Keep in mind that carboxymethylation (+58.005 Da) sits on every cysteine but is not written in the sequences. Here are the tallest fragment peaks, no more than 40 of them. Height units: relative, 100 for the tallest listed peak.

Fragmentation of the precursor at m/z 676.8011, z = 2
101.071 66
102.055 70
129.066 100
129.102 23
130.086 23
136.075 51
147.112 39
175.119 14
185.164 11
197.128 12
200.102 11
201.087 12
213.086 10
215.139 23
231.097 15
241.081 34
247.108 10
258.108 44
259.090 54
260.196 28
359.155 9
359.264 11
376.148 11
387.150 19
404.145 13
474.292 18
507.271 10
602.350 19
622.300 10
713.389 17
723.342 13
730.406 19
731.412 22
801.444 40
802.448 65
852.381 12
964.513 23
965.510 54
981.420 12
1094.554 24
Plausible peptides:
* ELEEETN(deam)AFNR: fair
* ELEEETNAFN(deam)R: speculative
* EELEETN(deam)AFNR: speculative
Precursor neutral mass: 1351.588 Da
Fragment assignments, assuming the first:
102.06	a1
215.14	a2
175.12	y1
723.34	y6
852.38	y7
981.42	y8
622.30	y5
507.27	y4

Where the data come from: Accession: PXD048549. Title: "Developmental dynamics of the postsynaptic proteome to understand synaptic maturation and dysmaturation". Species listed for the study: Callithrix jacchus and Mus musculus. Recorded for this sample: health: normal; time: adult; extract: postsynaptic density fraction. Protease for the digest: trypsin. Mass spectrometer Q Exactive HF-X, fragmentation HCD.